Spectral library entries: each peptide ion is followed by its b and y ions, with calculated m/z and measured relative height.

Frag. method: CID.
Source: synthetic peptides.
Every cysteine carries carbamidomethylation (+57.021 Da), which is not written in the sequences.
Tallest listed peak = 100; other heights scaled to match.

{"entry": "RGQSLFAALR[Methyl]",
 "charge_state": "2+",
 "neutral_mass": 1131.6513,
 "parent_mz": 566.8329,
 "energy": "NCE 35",
 "mz": [189.13,214.13,302.22,342.19,345.19,373.26,380.71,416.23,429.22,444.29,460.27,472.77,488.78,542.30,591.36,689.37,704.45,760.41,791.48,831.45,919.54,944.53,976.56],
 "intensity": [36,2,3,4,3,5,7,6,5,8,2,1,1,11,12,13,11,23,12,57,11,100,29],
 "ann": ["y1","b2","y2","b3","b6^2","y3","b7^2","b8^2","b4","y4","y8^2","b9^2","y9^2","b5","y5","b6","y6","b7","y7","b8","y8","b9","y9"]}

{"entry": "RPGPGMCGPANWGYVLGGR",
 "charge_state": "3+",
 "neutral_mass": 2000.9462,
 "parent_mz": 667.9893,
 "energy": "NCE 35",
 "mz": [201.63,232.14,233.13,251.16,254.16,289.16,298.65,311.18,332.69,361.20,378.67,402.25,407.18,408.24,454.24,455.70,465.26,491.22,501.31,511.26,546.78,548.24,595.31,596.30,623.82,641.28,664.38,703.84,721.40,751.33,756.33,769.36,797.87,800.86,813.35,846.39,857.40,874.90,885.91,907.48,910.40,914.42,923.43,981.44,1021.52,1092.56,1095.48,1189.61,1246.63],
 "intensity": [1,1,5,2,11,15,6,5,7,2,4,30,9,12,9,10,4,12,38,12,16,26,19,21,21,100,2,9,86,41,10,6,4,21,15,7,47,16,7,36,10,6,2,9,12,9,7,6,2],
 "ann": ["y4^2","y2","b5^2","y5^2","b2","y3","b6^2","b3","y6^2","y7^2","b7^2","y4","b8^2","b4","y8^2","b9^2","b5","b10^2","y5","y9^2","y10^2","b11^2","y11^2","b6","y12^2","b12^2","y6","y13^2","y7","b14^2","b7","y14^2","y15^2","b15^2","b8","y16^2","b16^2","y17^2","b17^2","y8","b9","b18^2","y18^2","b10","y9","y10","b11","y11","y12"]}

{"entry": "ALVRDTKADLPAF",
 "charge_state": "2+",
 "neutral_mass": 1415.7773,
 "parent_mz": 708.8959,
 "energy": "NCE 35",
 "mz": [237.12,334.18,428.26,440.30,447.26,485.77,542.31,555.32,567.30,590.84,616.84,626.36,656.37,673.38,761.42,784.47,855.50,862.47,970.53,977.49,1083.62],
 "intensity": [2,34,2,3,10,2,5,11,1,6,5,22,5,3,1,11,8,6,38,1,100],
 "ann": ["y2","y3","b8^2","b4","y4","b9^2","b10^2","b5","y10^2","b11^2","y11^2","b12^2","b6","y12^2","y7","b7","b8","y8","b9","y9","b10"]}

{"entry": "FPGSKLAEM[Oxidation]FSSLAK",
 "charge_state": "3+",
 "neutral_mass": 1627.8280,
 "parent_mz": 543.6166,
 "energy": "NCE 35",
 "mz": [218.15,245.13,259.14,302.15,315.68,326.69,331.23,351.20,389.18,400.20,415.72,418.27,464.73,489.24,500.24,505.30,517.28,556.79,562.78,606.29,620.83,630.36,649.81,652.37,664.35,692.86,701.40,706.35,741.39,741.87,799.40,830.44,928.44,977.48,999.48],
 "intensity": [3,3,2,2,4,3,4,7,2,16,17,13,20,37,23,28,20,7,12,100,3,19,8,29,3,7,51,7,2,38,17,9,9,2,3],
 "ann": ["y2","b2","b5^2","b3","b6^2","y6^2","y3","b7^2","b4","y7^2","b8^2","y4","y8^2","b9^2","y9^2","y5","b5","y10^2","b10^2","b11^2","y11^2","b6","b12^2","y6","y12^2","y13^2","b7","b13^2","y14^2","b14^2","y7","b8","y8","b9","y9"]}